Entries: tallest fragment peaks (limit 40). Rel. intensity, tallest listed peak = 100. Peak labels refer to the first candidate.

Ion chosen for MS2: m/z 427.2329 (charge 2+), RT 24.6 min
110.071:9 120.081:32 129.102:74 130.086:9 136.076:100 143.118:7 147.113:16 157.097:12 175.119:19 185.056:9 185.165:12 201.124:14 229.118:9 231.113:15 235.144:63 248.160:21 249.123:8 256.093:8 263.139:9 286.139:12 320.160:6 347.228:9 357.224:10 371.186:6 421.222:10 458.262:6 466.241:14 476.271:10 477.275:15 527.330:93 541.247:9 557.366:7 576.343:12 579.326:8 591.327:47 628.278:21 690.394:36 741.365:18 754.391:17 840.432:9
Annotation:
y(1) 175.12
y(3) 421.22
y(5) 591.33
y(6) 754.39
b(2) 263.14
b(3) 320.16
y(3)-CH4SO 357.22
y(5)-CH4SO 527.33
y(6)-CH4SO 690.39
a(2) 235.14
immonium Y 136.08
Interpretation: VYGLVM[Oxidation]R [99%]
PTMs: oxidation on M6
Molecular formula: C38H64N10O10S
Precursor mass error: -1.8 ppm
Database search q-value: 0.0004
Taxon: Mycobacterium tuberculosis
Order not fixed by the main ion series: V5-M6

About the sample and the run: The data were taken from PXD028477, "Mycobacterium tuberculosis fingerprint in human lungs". Species in the dataset: Homo sapiens and Mycobacterium tuberculosis H37Rv. Proteins were digested with trypsin. The mass spectrometer was Q Exactive HF-X.